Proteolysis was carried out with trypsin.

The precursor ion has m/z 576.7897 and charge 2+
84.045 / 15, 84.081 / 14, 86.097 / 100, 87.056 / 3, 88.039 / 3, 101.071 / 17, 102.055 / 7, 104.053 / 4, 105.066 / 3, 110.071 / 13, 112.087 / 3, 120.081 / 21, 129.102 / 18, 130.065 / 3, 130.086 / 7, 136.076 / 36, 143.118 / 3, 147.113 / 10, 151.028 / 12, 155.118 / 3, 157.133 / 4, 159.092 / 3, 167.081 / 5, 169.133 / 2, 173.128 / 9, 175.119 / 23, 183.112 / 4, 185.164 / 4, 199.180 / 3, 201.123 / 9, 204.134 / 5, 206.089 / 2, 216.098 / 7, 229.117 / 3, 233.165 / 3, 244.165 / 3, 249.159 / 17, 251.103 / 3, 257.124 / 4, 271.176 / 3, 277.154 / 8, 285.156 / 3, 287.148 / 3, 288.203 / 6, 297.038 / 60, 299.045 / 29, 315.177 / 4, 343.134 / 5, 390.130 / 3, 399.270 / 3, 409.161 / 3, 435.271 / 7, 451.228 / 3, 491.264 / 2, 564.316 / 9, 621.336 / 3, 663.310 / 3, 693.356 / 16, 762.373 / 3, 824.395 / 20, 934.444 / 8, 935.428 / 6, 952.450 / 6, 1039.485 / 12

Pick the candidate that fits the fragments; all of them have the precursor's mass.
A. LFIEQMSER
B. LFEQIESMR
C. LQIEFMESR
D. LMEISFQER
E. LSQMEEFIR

Selected: E, LSQMEEFIR. Ion matches (b and y): 3 for A, 2 for B, 3 for C, 2 for D and 9 for E.

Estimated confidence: high, 99%
Peak identities:
* 175.119 = y1
* 288.203 = y2
* 435.271 = y3
* 564.316 = y4
* 693.356 = y5
* 824.395 = y6
* 952.450 = y7
* 1039.485 = y8
* 201.123 = b2
* 271.176 = y2-NH3
* 934.444 = y7-H2O
* 935.428 = y7-NH3
* 183.112 = b2-H2O
* 173.128 = a2
* 216.098 = int SQ
* 390.130 = int MEE
* 84.045 = Imm-E-H2O
* 86.097 = Imm-L/I
* 101.071 = Imm-Q
* 102.055 = Imm-E
* 104.053 = Imm-M
* 112.087 = Imm-R-NH3
* 120.081 = Imm-F